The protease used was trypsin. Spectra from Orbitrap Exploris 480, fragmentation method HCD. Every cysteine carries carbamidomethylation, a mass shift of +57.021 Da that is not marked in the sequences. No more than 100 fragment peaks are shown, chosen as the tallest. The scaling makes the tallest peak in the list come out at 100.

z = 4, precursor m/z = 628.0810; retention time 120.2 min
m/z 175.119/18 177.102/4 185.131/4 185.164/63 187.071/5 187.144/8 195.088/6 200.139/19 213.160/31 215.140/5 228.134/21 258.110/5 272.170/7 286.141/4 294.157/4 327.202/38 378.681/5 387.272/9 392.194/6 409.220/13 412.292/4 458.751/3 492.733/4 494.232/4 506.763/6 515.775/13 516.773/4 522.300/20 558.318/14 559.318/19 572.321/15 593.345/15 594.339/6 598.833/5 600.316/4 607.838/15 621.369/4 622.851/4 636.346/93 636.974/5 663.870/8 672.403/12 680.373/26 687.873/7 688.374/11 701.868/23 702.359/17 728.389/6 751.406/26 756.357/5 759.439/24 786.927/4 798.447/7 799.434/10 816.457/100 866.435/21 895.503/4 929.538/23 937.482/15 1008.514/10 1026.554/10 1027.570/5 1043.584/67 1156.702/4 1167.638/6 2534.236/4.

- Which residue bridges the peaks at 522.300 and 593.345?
  The residue mass of alanine (A) is 71.037, which matches the gap of 71.045.

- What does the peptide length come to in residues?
  Its length is 25 residues.

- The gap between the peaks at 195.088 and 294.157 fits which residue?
  Peak-to-peak difference 99.069; matches valine (V), residue mass 99.068.

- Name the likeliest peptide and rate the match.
  HGVTLIGHTNLAGMVAADASALYAR
Confidence: firm, 99%
Runners-up: none

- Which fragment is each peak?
  - 175.119: y1
- 195.088: b2
- 258.110: int(AAD)
- 294.157: b3
- 392.194: y3-NH3
- 409.220: y3
- 458.751: b9++
- 506.763: b10-H2O++
- 515.775: b10++
- 522.300: y4
- 572.321: b11++
- 593.345: y5
- 598.833: b12-H2O++
- 607.838: b12++
- 621.369: b6
- 636.346: b13++
- 680.373: y6
- 701.868: b14++
- 751.406: y7
- 786.927: b16++
- 866.435: y8
- 937.482: y9
- 1008.514: y10
Probable co-eluting peptide: VINLGSLGDIVR/2 at m/z 628.37, with b2 213.160, b3 327.202, y3 387.272, y5 559.318, y6 672.403, y7 759.439, y8 816.457, y9 929.538, y10 1043.584